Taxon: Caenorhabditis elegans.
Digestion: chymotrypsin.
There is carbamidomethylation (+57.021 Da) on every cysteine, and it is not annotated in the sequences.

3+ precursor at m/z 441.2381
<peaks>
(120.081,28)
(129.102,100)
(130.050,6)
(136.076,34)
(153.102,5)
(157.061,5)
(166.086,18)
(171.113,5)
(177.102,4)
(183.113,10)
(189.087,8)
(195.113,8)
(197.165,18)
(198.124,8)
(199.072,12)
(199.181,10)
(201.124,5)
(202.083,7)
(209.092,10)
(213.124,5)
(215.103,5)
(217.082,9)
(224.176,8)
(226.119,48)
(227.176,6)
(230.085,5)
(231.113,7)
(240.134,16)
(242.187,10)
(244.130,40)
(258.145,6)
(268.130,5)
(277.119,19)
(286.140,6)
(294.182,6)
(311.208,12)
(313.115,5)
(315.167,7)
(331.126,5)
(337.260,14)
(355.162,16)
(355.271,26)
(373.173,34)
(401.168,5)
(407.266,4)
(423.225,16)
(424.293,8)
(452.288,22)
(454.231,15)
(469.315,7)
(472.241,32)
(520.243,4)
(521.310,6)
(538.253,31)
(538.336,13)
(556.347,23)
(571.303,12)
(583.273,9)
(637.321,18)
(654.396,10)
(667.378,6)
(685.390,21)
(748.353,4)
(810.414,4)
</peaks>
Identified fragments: 166.086 = y1, 423.225 = y3, 538.253 = y4, 637.321 = y5, 242.187 = b2, 355.271 = b3, 469.315 = b4, 556.347 = b5, 685.390 = b6, 277.119 = y2-H2O, 520.243 = y4-H2O, 748.353 = y6-H2O, 224.176 = b2-H2O, 337.260 = b3-H2O, 452.288 = b4-NH3, 538.336 = b5-H2O, 667.378 = b6-H2O, 313.115 = int. NSE-H2O, 315.167 = int. INS, 331.126 = int. NSE, 355.162 = int. DKE-H2O, 373.173 = int. DKE, 472.241 = int. EVDK, 120.081 = immonium F
Likeliest peptide: KLINSEVDKEF (99%)
Calculated monoisotopic mass: 1320.6925 Da
Error: -0.0 ppm
Share of listed intensity explained: 43%
From protein: ATP synthase F(0) complex subunit B2, mitochondrial (asb-2, Q19126)
Position in protein: 271-281
Taxon: Caenorhabditis elegans
Precursor neutral mass: 1320.692 Da
Order not fixed by the main ion series: K1-L2, K9-E10